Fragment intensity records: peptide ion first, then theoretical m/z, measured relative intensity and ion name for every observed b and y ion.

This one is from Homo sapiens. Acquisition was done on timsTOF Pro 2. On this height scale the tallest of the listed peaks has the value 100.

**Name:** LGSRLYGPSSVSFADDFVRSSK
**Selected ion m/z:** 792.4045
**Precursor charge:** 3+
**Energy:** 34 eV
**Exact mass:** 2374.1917
m/z (Th)         Abundance (%)    ion
1357.675         42               y12
1171.574         36               y10
1117.600         60               b11
1071.534         65               b20++
1024.506         78               y9
1018.532         51               b10
953.469          29               y8
931.500          61               b9
838.442          61               y7
769.386          93               b15++
747.415          36               b7
690.393          60               b6
679.341          52               y12++
676.354          56               b13++
629.807          70               y11++
602.820          71               b12++
586.291          100              y10++
527.330          54               b5
509.769          71               b10++

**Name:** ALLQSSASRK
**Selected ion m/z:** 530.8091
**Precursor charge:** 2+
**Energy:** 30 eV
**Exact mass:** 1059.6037
m/z (Th)         Abundance (%)    ion
989.574          9                y9
914.505          14               b9
876.490          41               y8
763.406          97               y7
635.347          100              y6
548.315          38               y5
513.303          15               b5
461.283          7                y4
426.271          13               b4
390.246          15               y3
303.214          18               y2
298.213          37               b3

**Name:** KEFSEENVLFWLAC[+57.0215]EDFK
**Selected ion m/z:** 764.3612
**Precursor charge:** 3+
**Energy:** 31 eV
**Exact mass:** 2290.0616
m/z (Th)         Abundance (%)    ion
1223.594         41               b10
1215.550         46               y9
1076.526         14               b9
1068.482         41               y8
963.442          49               b8
882.403          21               y7
864.373          57               b7
797.401          65               b13++
769.319          21               y6
761.882          69               b12++
705.340          74               b11++
698.281          71               y5
612.301          48               b10++
608.279          100              y9++

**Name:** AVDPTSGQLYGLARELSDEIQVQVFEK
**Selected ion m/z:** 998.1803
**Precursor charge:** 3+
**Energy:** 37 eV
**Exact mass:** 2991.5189
m/z (Th)         Abundance (%)    ion
1359.193         82               b25++
1354.201         53               y24++
1321.663         40               y11
1305.674         50               y23++
1285.658         51               b24++
1211.634         61               y21++
1202.605         42               b12
1172.095         65               b22++
1122.561         52               b21++
1058.531         58               b20++
1032.500         40               b10
981.021          100              y17++
895.968          65               y15++
877.478          57               y7
869.436          49               b9
836.439          77               b16++
756.352          48               b8
749.419          20               y6
661.335          6                y11++
650.351          56               y5
571.272          56               b6
522.292          69               y4
484.240          16               b5
276.155          77               y2

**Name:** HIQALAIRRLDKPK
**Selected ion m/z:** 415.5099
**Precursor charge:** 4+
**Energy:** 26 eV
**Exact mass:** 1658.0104
m/z (Th)         Abundance (%)    ion
708.433          35               b12++
704.941          89               y12++
644.386          76               b11++
640.912          90               y11++
605.393          54               y10++
600.372          63               y5
548.851          100              y9++
530.330          93               b9++
513.333          55               y8++
487.287          72               y4
450.246          80               b4
379.209          86               b3
372.261          50               y3
251.150          75               b2

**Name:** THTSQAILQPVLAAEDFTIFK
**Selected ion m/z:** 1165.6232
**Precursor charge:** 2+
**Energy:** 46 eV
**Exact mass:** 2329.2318
m/z (Th)         Abundance (%)    ion
1591.873         53               y14
1350.730         43               y12
1176.637         100              b11
1041.525         70               y9
980.516          57               b9
970.488          50               y8
852.457          35               b8
739.373          62               b7
626.289          75               b6
508.313          88               y4
340.162          95               b3

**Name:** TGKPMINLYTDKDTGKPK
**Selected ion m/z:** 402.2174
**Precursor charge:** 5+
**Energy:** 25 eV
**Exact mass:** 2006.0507
m/z (Th)         Abundance (%)    ion
1152.589         35               y10
989.526          53               y9
888.479          41               y8
773.452          62               y7
742.392          94               b7
645.357          80               y6
576.798          34               y10++
530.330          100              y5
495.267          49               y9++
444.743          58               y8++
387.229          69               y7++
244.166          34               y2

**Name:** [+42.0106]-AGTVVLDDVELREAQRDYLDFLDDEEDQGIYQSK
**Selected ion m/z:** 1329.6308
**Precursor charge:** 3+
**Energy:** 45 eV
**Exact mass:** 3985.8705
m/z (Th)         Abundance (%)    ion
1582.731         100              b27++
1338.661         44               b23++
1311.570         70               y11
955.484          77               b17++
823.431          71               y7
695.372          83               y6
525.267          50               y4

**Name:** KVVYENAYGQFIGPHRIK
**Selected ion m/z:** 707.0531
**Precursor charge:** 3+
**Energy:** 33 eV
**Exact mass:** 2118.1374
m/z (Th)         Abundance (%)    ion
1469.742         34               b13
1315.727         10               y11
1299.637         23               b11
1152.664         33               y10
1152.568         21               b10
1024.510         8                b9
996.029          71               y17++
967.584          29               y8
967.488          32               b8
946.494          100              y16++
930.481          36               b16++
896.960          66               y15++
820.515          35               y7
815.428          14               y14++
804.425          26               b7
750.907          46               y13++
733.388          37               b6
707.431          97               y6
706.864          44               b12++
658.367          56               y11++
650.410          68               y5
650.322          51               b11++
576.835          30               y10++
576.788          78               b10++
490.302          40               b4
484.295          62               y8++
416.298          48               y3
410.761          49               y7++
354.219          48               y6++

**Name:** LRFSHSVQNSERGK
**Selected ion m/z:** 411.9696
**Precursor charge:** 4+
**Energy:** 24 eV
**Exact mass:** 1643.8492
m/z (Th)         Abundance (%)    ion
818.411          53               y7
690.353          26               y6
641.352          68               b5
576.310          73               y5
504.293          42               b4
489.278          45               y4
478.259          69               b8++
459.244          60               y8++
417.261          81               b3
414.230          19               b7++
364.696          78               b6++
360.235          100              y3
321.180          95               b5++
288.659          81               y5++